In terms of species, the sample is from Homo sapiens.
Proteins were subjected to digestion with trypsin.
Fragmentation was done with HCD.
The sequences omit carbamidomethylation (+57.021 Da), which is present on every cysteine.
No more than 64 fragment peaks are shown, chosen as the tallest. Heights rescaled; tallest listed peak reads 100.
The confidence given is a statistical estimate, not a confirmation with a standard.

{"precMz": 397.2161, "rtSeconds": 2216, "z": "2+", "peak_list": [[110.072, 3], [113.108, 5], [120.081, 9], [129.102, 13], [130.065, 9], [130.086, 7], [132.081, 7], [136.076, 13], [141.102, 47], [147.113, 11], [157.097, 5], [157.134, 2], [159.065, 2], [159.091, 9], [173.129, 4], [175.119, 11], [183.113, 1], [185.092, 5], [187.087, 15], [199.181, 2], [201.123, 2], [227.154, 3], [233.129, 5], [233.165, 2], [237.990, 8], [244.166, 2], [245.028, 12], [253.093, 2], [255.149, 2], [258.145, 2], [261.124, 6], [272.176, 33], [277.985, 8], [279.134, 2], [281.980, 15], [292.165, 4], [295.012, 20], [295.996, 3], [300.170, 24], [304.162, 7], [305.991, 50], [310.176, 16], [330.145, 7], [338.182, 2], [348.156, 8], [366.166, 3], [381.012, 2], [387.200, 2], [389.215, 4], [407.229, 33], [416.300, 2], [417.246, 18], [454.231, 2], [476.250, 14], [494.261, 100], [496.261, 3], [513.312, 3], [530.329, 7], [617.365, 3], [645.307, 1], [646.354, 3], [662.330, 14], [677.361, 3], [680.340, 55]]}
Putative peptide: IWSPYK [secure, 99%]
Matched intensity: 56%
Backbone bonds with an ion: 5 of 5
Neutral mass: 792.418 Da
Fragment assignments: 147.113 (y1); 310.176 (y2); 407.229 (y3); 494.261 (y4); 680.340 (y5); 300.170 (b2); 387.200 (b3); 129.102 (y1-18); 130.086 (y1-17); 292.165 (y2-18); 389.215 (y3-18); 476.250 (y4-18); 662.330 (y5-18); 272.176 (a2); 157.097 (int. SP-28); 185.092 (int. SP); 233.129 (int. PY-28); 261.124 (int. PY); 330.145 (int. SPY-18); 348.156 (int. SPY); 136.076 (immonium Y); 159.091 (immonium W)